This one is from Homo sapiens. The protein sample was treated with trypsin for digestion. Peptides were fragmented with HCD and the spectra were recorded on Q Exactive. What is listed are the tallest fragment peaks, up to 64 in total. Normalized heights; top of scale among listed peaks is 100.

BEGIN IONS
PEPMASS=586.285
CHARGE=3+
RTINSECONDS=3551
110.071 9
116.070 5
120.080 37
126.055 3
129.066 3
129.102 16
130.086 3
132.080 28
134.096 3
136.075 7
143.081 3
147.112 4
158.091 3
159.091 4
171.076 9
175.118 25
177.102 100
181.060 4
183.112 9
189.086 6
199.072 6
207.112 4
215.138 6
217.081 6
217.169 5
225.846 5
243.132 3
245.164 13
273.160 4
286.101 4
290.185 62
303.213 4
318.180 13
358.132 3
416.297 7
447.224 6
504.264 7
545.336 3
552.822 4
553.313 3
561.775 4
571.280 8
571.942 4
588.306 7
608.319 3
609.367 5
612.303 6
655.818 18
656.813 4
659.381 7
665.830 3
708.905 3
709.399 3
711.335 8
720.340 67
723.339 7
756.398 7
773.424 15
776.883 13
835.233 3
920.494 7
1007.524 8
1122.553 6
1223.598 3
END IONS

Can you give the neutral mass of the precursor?
1755.833 Da, found by subtracting 1.00728 from the m/z and multiplying the difference by 3.

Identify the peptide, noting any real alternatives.
(+57.02)-FLESTDSFNNELKR
Certainty: 85%
Runners-up: other, probability 15%

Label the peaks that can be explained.
120.080 is imm(F) | 158.091 is y1-NH3 | 171.076 is ST-H2O internal | 175.118 is y1 | 177.102 is a1 | 189.086 is ST internal | 199.072 is ES-H2O internal | 215.138 is LE-CO internal | 217.081 is ES internal | 243.132 is LE internal | 290.185 is a2 | 303.213 is y2 | 318.180 is b2 | 358.132 is NNE internal | 416.297 is y3 | 447.224 is b3 | 504.264 is y8²⁺ | 545.336 is y4 | 561.775 is y9²⁺ | 612.303 is y10²⁺ | 655.818 is y11²⁺ | 659.381 is y5 | 711.335 is y12-H2O²⁺ | 720.340 is y12²⁺ | 756.398 is y6-NH3 | 773.424 is y6 | 776.883 is y13²⁺ | 920.494 is y7 | 1007.524 is y8 | 1122.553 is y9 | 1223.598 is y10